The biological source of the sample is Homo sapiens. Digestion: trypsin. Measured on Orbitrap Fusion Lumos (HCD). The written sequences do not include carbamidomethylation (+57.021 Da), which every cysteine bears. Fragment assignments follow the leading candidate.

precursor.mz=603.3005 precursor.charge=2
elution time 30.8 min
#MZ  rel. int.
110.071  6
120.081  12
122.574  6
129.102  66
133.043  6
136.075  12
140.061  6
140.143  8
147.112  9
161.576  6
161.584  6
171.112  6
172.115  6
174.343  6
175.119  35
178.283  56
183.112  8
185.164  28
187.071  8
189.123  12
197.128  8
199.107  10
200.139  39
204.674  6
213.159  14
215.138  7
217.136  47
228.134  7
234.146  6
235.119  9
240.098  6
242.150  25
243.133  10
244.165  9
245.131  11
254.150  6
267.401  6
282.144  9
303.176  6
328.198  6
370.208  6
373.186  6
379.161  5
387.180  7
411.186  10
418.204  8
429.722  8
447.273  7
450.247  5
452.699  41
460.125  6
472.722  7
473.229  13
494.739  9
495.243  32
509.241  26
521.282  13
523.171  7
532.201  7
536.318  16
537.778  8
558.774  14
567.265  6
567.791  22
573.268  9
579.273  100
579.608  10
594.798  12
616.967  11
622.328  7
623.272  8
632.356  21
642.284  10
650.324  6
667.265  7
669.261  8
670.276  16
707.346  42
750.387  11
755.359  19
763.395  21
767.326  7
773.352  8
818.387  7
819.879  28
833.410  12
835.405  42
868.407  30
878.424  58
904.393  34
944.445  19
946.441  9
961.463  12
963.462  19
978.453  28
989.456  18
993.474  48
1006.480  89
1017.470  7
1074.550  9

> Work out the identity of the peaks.
217.136: a2
452.699: b7²⁺
904.393: b7
509.241: b8²⁺
944.445: y8-NH3
670.276: b5
536.318: y5
558.774: b9²⁺
961.463: y8
189.123: y2
833.410: y7
245.131: b2
642.284: a5
1074.550: y9
537.778: y9²⁺
472.722: y8-NH3²⁺
1017.470: b8
767.326: b6
373.186: b3
110.071: H immonium
133.043: C(cam) immonium
171.112: y2-H2O

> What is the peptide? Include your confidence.
MLQCHPHLVA
Estimated probability: 99%
Other possibilities: n/a

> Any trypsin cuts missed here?
Missed cleavages: none.

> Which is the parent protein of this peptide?
Polyamine deacetylase HDAC10 (HDAC10, Q969S8), residues 660 to 669.

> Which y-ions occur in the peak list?
y2, y5, y7, y8 and y9.